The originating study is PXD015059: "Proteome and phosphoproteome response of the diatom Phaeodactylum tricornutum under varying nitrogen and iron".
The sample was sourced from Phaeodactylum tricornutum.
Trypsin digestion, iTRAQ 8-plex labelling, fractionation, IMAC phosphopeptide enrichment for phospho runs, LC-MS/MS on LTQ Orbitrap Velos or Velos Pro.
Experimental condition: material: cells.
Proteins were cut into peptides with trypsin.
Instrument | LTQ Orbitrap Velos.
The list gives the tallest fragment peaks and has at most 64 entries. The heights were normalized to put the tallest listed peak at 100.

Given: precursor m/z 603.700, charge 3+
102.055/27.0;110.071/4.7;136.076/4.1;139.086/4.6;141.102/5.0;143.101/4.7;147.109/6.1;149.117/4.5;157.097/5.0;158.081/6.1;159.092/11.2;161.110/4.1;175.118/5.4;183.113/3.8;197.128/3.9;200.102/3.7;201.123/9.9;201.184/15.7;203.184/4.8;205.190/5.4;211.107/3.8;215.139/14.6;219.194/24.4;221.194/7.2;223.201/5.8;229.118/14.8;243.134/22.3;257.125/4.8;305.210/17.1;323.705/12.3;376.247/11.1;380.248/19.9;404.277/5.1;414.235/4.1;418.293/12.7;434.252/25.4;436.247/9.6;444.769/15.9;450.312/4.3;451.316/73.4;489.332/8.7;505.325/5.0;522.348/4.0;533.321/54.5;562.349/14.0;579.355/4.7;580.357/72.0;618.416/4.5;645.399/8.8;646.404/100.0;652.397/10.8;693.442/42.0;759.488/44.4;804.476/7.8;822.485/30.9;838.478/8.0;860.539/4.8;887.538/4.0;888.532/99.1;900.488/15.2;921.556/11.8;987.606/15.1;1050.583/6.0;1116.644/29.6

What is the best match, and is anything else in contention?
(itraq8)-EVILEVELEK(itraq8)
Match probability: 0.99

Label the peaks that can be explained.
102.06 [immonium E], 201.12 [EV-CO internal], 211.11 [EV-H2O internal], 215.14 [LE-CO internal], 229.12 [EV internal], 243.13 [LE internal], 305.21 [tag ion], 434.25 [b1], 451.32 [y1], 505.33 [a2], 533.32 [b2], 562.35 [y2-H2O], 580.36 [y2], 618.42 [a3], 646.40 [b3], 693.44 [y3], 759.49 [b4], 804.48 [y4-H2O], 822.49 [y4], 860.54 [a5], 888.53 [b5], 921.56 [y5], 987.61 [b6], 1050.58 [y6], 1116.64 [b7]

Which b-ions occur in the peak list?
b1, b2, b3, b4, b5, b6 and b7.

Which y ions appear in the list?
y1, y2, y3, y4, y5 and y6.

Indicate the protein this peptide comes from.
ATP-dependent protease ATPase subunit HslU (PHATR_41790, B5Y4Z9), residues 224 to 233.

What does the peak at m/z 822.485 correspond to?
The ion at m/z 822.485 is y4, corresponding to the last 4 residues (ELEK), charge 1+.